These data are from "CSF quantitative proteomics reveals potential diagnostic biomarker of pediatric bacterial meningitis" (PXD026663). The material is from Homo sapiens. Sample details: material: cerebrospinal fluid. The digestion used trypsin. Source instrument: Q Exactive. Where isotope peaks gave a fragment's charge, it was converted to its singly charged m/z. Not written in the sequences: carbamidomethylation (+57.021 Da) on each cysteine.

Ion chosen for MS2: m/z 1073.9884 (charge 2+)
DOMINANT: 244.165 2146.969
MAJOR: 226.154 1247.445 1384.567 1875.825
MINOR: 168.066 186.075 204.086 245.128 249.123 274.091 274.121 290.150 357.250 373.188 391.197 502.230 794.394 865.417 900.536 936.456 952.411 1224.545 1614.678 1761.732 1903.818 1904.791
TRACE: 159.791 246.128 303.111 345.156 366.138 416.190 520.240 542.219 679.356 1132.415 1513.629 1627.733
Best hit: AAFTECCQAADKAACLLPK with a sodium ion in place of a proton (+21.982 Da) (unlocalised)
Reliability: 40%
Fragment assignments: 226.154 (y_2-H2O+); 244.165 (y_2+); 290.150 (b_3+); 303.111 (internal-AAC); 357.250 (y_3+); 373.188 (b_4-H2O+); 391.197 (b_4+); 542.219 (b_5+); 900.536 (y_8+); 952.411 (b_17++); 1132.415 (b_10+); 1247.445 (b_11+); 1875.825 (a_17+); 1903.818 (b_17+); 2146.969 (parent+)